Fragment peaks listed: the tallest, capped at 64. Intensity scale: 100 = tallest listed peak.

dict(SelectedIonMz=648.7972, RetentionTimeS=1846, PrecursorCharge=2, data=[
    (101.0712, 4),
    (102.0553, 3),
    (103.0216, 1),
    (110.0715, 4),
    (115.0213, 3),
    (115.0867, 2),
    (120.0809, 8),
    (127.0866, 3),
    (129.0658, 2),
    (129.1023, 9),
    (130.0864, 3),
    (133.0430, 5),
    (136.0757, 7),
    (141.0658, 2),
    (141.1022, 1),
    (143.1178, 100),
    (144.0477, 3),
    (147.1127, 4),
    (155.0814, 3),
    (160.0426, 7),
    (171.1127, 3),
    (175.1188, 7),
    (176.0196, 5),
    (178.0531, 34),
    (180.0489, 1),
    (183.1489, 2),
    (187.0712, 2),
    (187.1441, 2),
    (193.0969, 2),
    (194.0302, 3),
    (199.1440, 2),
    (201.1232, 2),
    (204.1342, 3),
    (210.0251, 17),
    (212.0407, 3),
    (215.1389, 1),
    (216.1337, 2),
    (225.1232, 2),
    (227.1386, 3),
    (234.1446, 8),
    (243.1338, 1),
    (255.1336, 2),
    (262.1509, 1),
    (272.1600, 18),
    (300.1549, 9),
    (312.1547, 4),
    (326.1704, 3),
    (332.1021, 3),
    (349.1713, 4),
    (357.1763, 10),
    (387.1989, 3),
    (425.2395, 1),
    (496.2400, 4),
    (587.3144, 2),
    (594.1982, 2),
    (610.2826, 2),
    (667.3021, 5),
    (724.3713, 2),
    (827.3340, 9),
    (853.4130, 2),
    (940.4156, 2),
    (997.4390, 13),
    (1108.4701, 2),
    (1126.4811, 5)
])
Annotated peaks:
102.0553 → imm. E
120.0809 → imm. F
129.1023 → y1-H2O
130.0864 → y1-NH3
133.0430 → imm. C(cam)
143.1178 → a1
147.1127 → y1
171.1127 → b1
187.0712 → int EG
216.1337 → y2-H2O
234.1446 → y2
272.1600 → a2
300.1549 → b2
332.1021 → int C[Carbamidomethyl]GN
349.1713 → y3
357.1763 → b3
496.2400 → y4
610.2826 → y5
667.3021 → y6
827.3340 → y7
940.4156 → y8
997.4390 → y9
1108.4701 → y10-H2O
1126.4811 → y10
Top hit: [Carbamidomethyl]-IEGLC[Carbamidomethyl]GNFDSK
Confidence in the match: very likely
Modified residues: carbamidomethylation on the N-terminus and carbamidomethylation on C5
Theoretical neutral mass: 1295.5816 Da
Precursor error: -1.4 ppm
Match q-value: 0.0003
Order not shown by the fragments: none

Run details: The sample was prepared from Macrostomum lignano. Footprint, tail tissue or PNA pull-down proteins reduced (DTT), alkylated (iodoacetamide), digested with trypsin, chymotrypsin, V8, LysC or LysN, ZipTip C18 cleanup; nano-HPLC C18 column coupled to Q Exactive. The sample: strain: DV1; material: adhesive footprints. The digesting enzyme was trypsin. Acquisition: HCD on Q Exactive.